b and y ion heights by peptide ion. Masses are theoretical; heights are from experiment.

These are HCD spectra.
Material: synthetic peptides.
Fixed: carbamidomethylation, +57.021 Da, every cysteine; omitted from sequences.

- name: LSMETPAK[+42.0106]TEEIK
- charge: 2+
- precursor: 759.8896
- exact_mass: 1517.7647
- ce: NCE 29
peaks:
m/z = 147.113 h = 0.05 annotation = y1, m/z = 201.123 h = 0.08 annotation = b2, m/z = 260.197 h = 0.04 annotation = y2, m/z = 332.164 h = 0.02 annotation = b3, m/z = 389.239 h = 0.01 annotation = y3
m/z = 461.206 h = 0.06 annotation = b4, m/z = 479.266 h = 0.16 annotation = y8(2+), m/z = 518.282 h = 0.03 annotation = y4, m/z = 529.790 h = 0.09 annotation = y9(2+), m/z = 562.254 h = 0.05 annotation = b5
m/z = 619.330 h = 0.09 annotation = y5, m/z = 659.832 h = 0.02 annotation = y11(2+), m/z = 789.435 h = 0.05 annotation = y6, m/z = 860.472 h = 0.05 annotation = y7, m/z = 957.525 h = 1.00 annotation = y8
m/z = 1058.573 h = 0.34 annotation = y9, m/z = 1187.615 h = 0.16 annotation = y10, m/z = 1318.656 h = 0.05 annotation = y11, m/z = 1405.688 h = 0.04 annotation = y12

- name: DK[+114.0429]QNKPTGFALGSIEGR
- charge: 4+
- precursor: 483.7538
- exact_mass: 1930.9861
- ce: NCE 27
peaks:
m/z = 175.119 h = 0.03 annotation = y1, m/z = 181.095 h = 0.01 annotation = y3(2+), m/z = 232.140 h = 0.30 annotation = y2, m/z = 237.637 h = 0.14 annotation = y4(2+), m/z = 281.153 h = 0.06 annotation = y5(2+)
m/z = 309.664 h = 0.04 annotation = y6(2+), m/z = 358.172 h = 0.08 annotation = b2, m/z = 361.183 h = 0.90 annotation = y3, m/z = 364.688 h = 0.01 annotation = b5(2+), m/z = 366.206 h = 0.03 annotation = y7(2+)
m/z = 401.204 h = 0.01 annotation = b10(3+), m/z = 463.738 h = 0.01 annotation = b7(2+), m/z = 474.267 h = 0.36 annotation = y4, m/z = 486.231 h = 0.08 annotation = b3, m/z = 492.249 h = 0.05 annotation = b8(2+)
m/z = 561.299 h = 0.33 annotation = y5, m/z = 565.783 h = 0.25 annotation = b9(2+), m/z = 601.302 h = 0.81 annotation = b10(2+), m/z = 602.820 h = 0.02 annotation = y12(2+), m/z = 618.321 h = 1.00 annotation = y6
m/z = 657.844 h = 0.12 annotation = b11(2+), m/z = 686.354 h = 0.14 annotation = b12(2+), m/z = 728.369 h = 0.05 annotation = b5, m/z = 729.870 h = 0.08 annotation = b13(2+), m/z = 731.405 h = 0.09 annotation = y7
m/z = 802.442 h = 0.01 annotation = y8, m/z = 926.469 h = 0.02 annotation = b7, m/z = 983.490 h = 0.02 annotation = b8, m/z = 1130.559 h = 0.02 annotation = b9, m/z = 1201.596 h = 0.02 annotation = b10

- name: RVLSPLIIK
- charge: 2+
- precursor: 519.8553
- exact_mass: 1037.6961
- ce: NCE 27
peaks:
m/z = 147.113 h = 0.34 annotation = y1, m/z = 260.197 h = 0.48 annotation = y2, m/z = 277.176 h = 0.06 annotation = b5(2+), m/z = 333.719 h = 0.05 annotation = b6(2+), m/z = 373.281 h = 0.06 annotation = y3
m/z = 390.261 h = 0.11 annotation = b7(2+), m/z = 446.803 h = 0.02 annotation = b8(2+), m/z = 456.293 h = 0.03 annotation = b4, m/z = 583.418 h = 0.02 annotation = y5, m/z = 666.430 h = 0.57 annotation = b6
m/z = 779.514 h = 1.00 annotation = b7, m/z = 882.602 h = 0.02 annotation = y8, m/z = 892.598 h = 0.43 annotation = b8

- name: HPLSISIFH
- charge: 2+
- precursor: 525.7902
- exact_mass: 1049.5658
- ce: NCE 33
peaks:
m/z = 156.077 h = 1.00 annotation = y1, m/z = 235.119 h = 0.42 annotation = b2, m/z = 303.145 h = 0.35 annotation = y2, m/z = 348.203 h = 0.03 annotation = b3, m/z = 416.229 h = 0.04 annotation = y3
m/z = 448.255 h = 0.03 annotation = b8(2+), m/z = 457.261 h = 0.18 annotation = y8(2+), m/z = 503.261 h = 0.11 annotation = y4, m/z = 548.319 h = 0.05 annotation = b5, m/z = 616.345 h = 0.05 annotation = y5
m/z = 635.351 h = 0.06 annotation = b6, m/z = 703.377 h = 0.24 annotation = y6, m/z = 748.435 h = 0.08 annotation = b7, m/z = 816.461 h = 0.15 annotation = y7, m/z = 895.504 h = 0.08 annotation = b8
m/z = 913.514 h = 0.23 annotation = y8

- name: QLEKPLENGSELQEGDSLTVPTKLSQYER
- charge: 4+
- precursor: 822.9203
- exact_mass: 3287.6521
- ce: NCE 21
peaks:
m/z = 242.150 h = 0.03 annotation = b2, m/z = 371.193 h = 0.02 annotation = b3, m/z = 548.785 h = 0.01 annotation = b10(2+), m/z = 561.301 h = 0.05 annotation = y9(2+), m/z = 610.835 h = 0.01 annotation = y10(2+)
m/z = 613.307 h = 0.08 annotation = b11(2+), m/z = 650.997 h = 0.03 annotation = y17(3+), m/z = 661.359 h = 0.06 annotation = y11(2+), m/z = 669.849 h = 0.05 annotation = b12(2+), m/z = 688.692 h = 0.05 annotation = y18(3+)
m/z = 717.901 h = 0.01 annotation = y12(2+), m/z = 733.878 h = 0.05 annotation = b13(2+), m/z = 761.417 h = 0.05 annotation = y13(2+), m/z = 795.400 h = 0.01 annotation = y6, m/z = 798.399 h = 0.06 annotation = b14(2+)
m/z = 817.738 h = 0.02 annotation = y22(3+), m/z = 818.931 h = 1.00 annotation = y14(2+), m/z = 838.467 h = 0.02 annotation = b7, m/z = 847.441 h = 0.29 annotation = y15(2+), m/z = 911.963 h = 0.26 annotation = y16(2+)
m/z = 975.992 h = 0.26 annotation = y17(2+), m/z = 1016.510 h = 0.03 annotation = y27(3+), m/z = 1032.534 h = 0.09 annotation = y18(2+), m/z = 1097.055 h = 0.03 annotation = y19(2+), m/z = 1121.595 h = 0.03 annotation = y9
m/z = 1225.606 h = 0.02 annotation = b11, m/z = 1338.690 h = 0.01 annotation = b12

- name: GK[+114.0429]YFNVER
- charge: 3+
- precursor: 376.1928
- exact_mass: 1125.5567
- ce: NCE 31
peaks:
m/z = 175.119 h = 0.68 annotation = y1, m/z = 202.119 h = 0.05 annotation = y3(2+), m/z = 259.140 h = 0.02 annotation = y4(2+), m/z = 300.167 h = 0.26 annotation = b2, m/z = 304.162 h = 0.75 annotation = y2
m/z = 403.230 h = 0.77 annotation = y3, m/z = 463.230 h = 0.37 annotation = b3, m/z = 517.273 h = 1.00 annotation = y4, m/z = 610.298 h = 0.05 annotation = b4, m/z = 664.341 h = 0.29 annotation = y5
m/z = 827.405 h = 0.15 annotation = y6